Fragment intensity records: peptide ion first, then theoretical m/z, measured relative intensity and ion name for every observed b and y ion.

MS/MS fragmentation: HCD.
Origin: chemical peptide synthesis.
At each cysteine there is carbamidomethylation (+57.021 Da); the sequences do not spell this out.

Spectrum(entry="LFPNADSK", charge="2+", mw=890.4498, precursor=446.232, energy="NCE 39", peak_list=[(147.11,283,"y1"),(234.14,1000,"y2"),(261.16,84,"b2"),(316.16,121,"y6++"),(349.17,326,"y3"),(420.21,336,"y4"),(534.25,475,"y5"),(631.30,658,"y6"),(778.37,30,"y7")])

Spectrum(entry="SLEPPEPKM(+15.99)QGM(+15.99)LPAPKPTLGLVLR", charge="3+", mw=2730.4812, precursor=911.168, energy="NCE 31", peak_list=[(175.12,137,"y1"),(201.12,511,"b2"),(330.17,181,"b3"),(427.22,67,"b4"),(434.78,71,"y8++"),(524.27,39,"b5"),(547.36,258,"y10++"),(557.38,67,"y5"),(605.79,38,"b11++"),(631.40,470,"y12++"),(653.31,122,"b6"),(670.46,56,"y6"),(679.31,54,"b12++"),(687.95,92,"y13++"),(771.51,44,"y7"),(868.56,1000,"y8"),(1040.09,188,"y19++"),(1093.71,600,"y10"),(1153.14,126,"y21++"),(1164.75,100,"y11"),(1201.67,233,"y22++"),(1261.80,494,"y12"),(1374.88,47,"y13")])

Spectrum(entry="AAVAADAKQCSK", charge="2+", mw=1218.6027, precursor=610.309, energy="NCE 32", peak_list=[(143.08,150,"b2"),(147.11,265,"y1"),(242.15,686,"b3"),(313.19,151,"b4"),(361.19,94,"y6++"),(454.22,461,"y8++"),(489.74,767,"y9++"),(522.23,128,"y4"),(539.27,658,"y10++"),(650.33,150,"y5"),(721.37,357,"y6"),(836.39,575,"y7"),(907.43,766,"y8"),(978.47,1000,"y9"),(1077.54,93,"y10")])

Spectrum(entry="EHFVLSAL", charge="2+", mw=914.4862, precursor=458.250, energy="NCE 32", peak_list=[(132.10,1000,"y1"),(203.14,382,"y2"),(267.11,544,"b2"),(414.18,913,"b3"),(513.25,513,"b4"),(626.33,222,"b5"),(713.36,146,"b6")])

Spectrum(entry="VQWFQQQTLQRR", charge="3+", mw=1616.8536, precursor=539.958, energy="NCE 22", peak_list=[(175.12,2,"y1"),(228.13,230,"b2"),(230.14,2,"y3++"),(337.21,2,"y5++"),(401.24,5,"y6++"),(414.21,19,"b3"),(465.27,12,"y7++"),(529.30,42,"y8++"),(561.28,3,"b4"),(602.83,141,"y9++"),(689.34,1,"b5"),(695.87,1000,"y10++"),(759.90,60,"y11++")])

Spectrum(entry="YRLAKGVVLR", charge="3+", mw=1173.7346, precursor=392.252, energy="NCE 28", peak_list=[(175.12,226,"y1"),(194.14,34,"y3++"),(217.13,6,"b3++"),(243.67,35,"y4++"),(252.65,5,"b4++"),(272.18,19,"y5++"),(288.20,312,"y2"),(316.70,65,"b5++"),(320.17,161,"b2"),(345.21,240,"b6++"),(371.75,19,"y7++"),(387.27,1000,"y3"),(394.74,156,"b7++"),(428.29,23,"y8++"),(433.26,124,"b3"),(444.28,19,"b8++"),(486.34,165,"y4"),(500.82,4,"b9++"),(504.29,401,"b4"),(543.36,640,"y5"),(632.39,184,"b5"),(671.46,20,"y6"),(689.41,60,"b6"),(742.49,3,"y7"),(788.48,13,"b7"),(887.55,1,"b8")])

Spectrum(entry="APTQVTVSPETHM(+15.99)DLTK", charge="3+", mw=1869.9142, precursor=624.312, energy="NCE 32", peak_list=[(147.11,554,"y1"),(169.10,554,"b2"),(248.16,212,"y2"),(270.14,235,"b3"),(361.24,178,"y3"),(380.69,166,"y6++"),(398.20,277,"b4"),(431.21,210,"y7++"),(476.27,59,"y4"),(497.27,239,"b5"),(544.26,966,"y9++"),(587.77,1000,"y10++"),(623.31,178,"y5"),(637.31,246,"y11++"),(687.83,636,"y12++"),(697.39,182,"b7"),(737.37,681,"y13++"),(760.37,304,"y6"),(784.42,164,"b8"),(801.40,199,"y14++"),(851.92,315,"y15++"),(861.41,282,"y7"),(990.46,80,"y8"),(1087.51,571,"y9"),(1111.56,80,"b11"),(1174.54,461,"y10"),(1273.61,84,"y11"),(1374.66,146,"y12")])

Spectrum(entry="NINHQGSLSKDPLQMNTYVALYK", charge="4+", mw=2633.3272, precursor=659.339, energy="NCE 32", peak_list=[(147.11,927,"y1"),(228.13,342,"b2"),(310.18,894,"y2"),(376.18,177,"b7++"),(423.26,348,"y3"),(479.24,134,"b4"),(494.30,941,"y4"),(593.37,745,"y5"),(597.80,509,"b11++"),(607.29,212,"b5"),(646.32,585,"b12++"),(702.87,1000,"b13++"),(751.35,252,"b7"),(756.43,733,"y6"),(766.89,638,"b14++"),(832.41,419,"b15++"),(857.48,623,"y7"),(864.43,260,"b8"),(889.44,221,"b16++"),(971.52,476,"y8"),(1102.56,379,"y9")])

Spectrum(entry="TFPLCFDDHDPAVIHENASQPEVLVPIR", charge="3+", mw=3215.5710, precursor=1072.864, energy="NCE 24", peak_list=[(175.12,77,"y1"),(249.12,141,"b2"),(346.18,48,"b3"),(385.26,700,"y3"),(459.26,81,"b4"),(484.32,166,"y4"),(597.41,152,"y5"),(619.29,56,"b5"),(696.48,62,"y6"),(708.80,44,"b12++"),(758.33,56,"b13++"),(766.36,44,"b6"),(794.93,535,"y14++"),(814.87,31,"b14++"),(851.47,166,"y15++"),(881.39,101,"b7"),(883.40,279,"b15++"),(922.57,1000,"y8"),(947.93,349,"b16++"),(985.05,955,"y18++"),(996.41,36,"b8"),(1004.95,239,"b17++"),(1040.47,407,"b18++"),(1042.56,124,"y19++"),(1050.63,158,"y9"),(1083.98,168,"b19++"),(1111.09,170,"y20++"),(1133.47,67,"b9"),(1137.66,336,"y10"),(1148.01,630,"b20++"),(1168.60,155,"y21++"),(1208.70,126,"y11"),(1226.12,180,"y22++"),(1248.50,514,"b10"),(1261.06,90,"b22++"),(1299.65,174,"y23++"),(1310.59,60,"b23++"),(1322.74,318,"y12"),(1367.13,331,"b24++"),(1379.67,162,"y24++"),(1416.67,401,"b25++"),(1436.21,79,"y25++"),(1451.79,274,"y13"),(1484.73,338,"y26++"),(1515.66,113,"b13"),(1588.84,69,"y14"),(1628.74,209,"b14"),(1969.09,47,"y18")])

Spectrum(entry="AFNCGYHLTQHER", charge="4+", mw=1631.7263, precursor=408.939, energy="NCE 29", peak_list=[(175.12,286,"y1"),(219.11,209,"b2"),(221.11,99,"y3++"),(304.16,232,"y2"),(307.49,81,"y7+++"),(335.67,123,"y5++"),(361.85,29,"y8+++"),(380.86,91,"y9+++"),(392.21,169,"y6++"),(434.20,328,"y10+++"),(441.22,594,"y3"),(460.74,730,"y7++"),(472.21,100,"y11+++"),(521.24,64,"y12+++"),(542.27,226,"y8++"),(569.28,285,"y4"),(570.78,910,"y9++"),(650.80,1000,"y10++"),(670.33,725,"y5"),(707.82,416,"y11++"),(783.41,421,"y6"),(920.47,141,"y7")])

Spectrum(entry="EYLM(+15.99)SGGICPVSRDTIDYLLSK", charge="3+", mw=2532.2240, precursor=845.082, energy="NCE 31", peak_list=[(147.11,345,"y1"),(234.14,501,"y2"),(293.11,658,"b2"),(347.23,305,"y3"),(406.20,161,"b3"),(553.23,85,"b4"),(623.38,225,"y5"),(753.91,325,"y13++"),(833.93,510,"y14++"),(890.47,131,"y15++"),(918.98,210,"y16++"),(947.49,558,"y17++"),(991.01,1000,"y18++"),(1064.52,553,"y19++")])